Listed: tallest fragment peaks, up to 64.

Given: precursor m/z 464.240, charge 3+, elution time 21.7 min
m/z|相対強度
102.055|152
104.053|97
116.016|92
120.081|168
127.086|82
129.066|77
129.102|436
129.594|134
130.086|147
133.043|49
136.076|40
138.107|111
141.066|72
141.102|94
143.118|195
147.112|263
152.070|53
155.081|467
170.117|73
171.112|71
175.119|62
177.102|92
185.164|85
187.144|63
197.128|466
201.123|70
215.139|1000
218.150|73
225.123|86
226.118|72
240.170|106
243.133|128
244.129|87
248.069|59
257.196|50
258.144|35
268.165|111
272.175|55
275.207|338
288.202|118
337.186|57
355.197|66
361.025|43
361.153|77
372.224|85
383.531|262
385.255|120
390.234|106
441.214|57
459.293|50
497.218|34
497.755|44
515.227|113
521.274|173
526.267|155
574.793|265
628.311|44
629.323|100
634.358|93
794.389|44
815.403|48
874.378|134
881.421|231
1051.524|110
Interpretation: ELPGIAC[Carbamidomethyl]LM[Oxidation]DKK, 99%
Modifications: carbamidomethylation on C7 and oxidation on M9; Elemental formula: C59H103N15O19S2; Calculated mass: 1389.6996 Da; Share of listed intensity explained: 62%; Cleavages seen: 7 of 11; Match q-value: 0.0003; Taxon: Thermoclostridium stercorarium; Precursor neutral mass: 1389.698 Da; Order not fixed by the main ion series: E1-L2, A6-M9
Explained peaks: a1 = 102.055; imm M = 104.053; PG-CO internal = 127.086; y1-H2O = 129.102; y2-NH3++ = 129.594; y1-NH3 = 130.086; imm C(cam) = 133.043; y2++ = 138.107; GI-CO internal = 143.118; y1 = 147.112; PG internal = 155.081; GI internal = 171.112; a2 = 215.139; b2-H2O = 225.123; b2 = 243.133; DK internal = 244.129; y2-H2O = 257.196; LPG internal = 268.165; y2 = 275.207; y3-H2O = 372.224; y10+++ = 383.531; y3 = 390.234; y7++ = 441.214; y8++ = 497.755; y9++ = 526.267; y10++ = 574.793; y7 = 881.421; y9 = 1051.524

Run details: Recorded for this sample: organism: SEM1b microbial consortium (Ruminiclostridium thermocellum, Coprothermobacter proteolyticus, Methanothermobacter thermautotrophicus and others); material: cells from culture; medium: spruce cellulose medium; time: 18 h. The proteins were cleaved with trypsin. The instrument was Q Exactive, and the fragmentation method was HCD.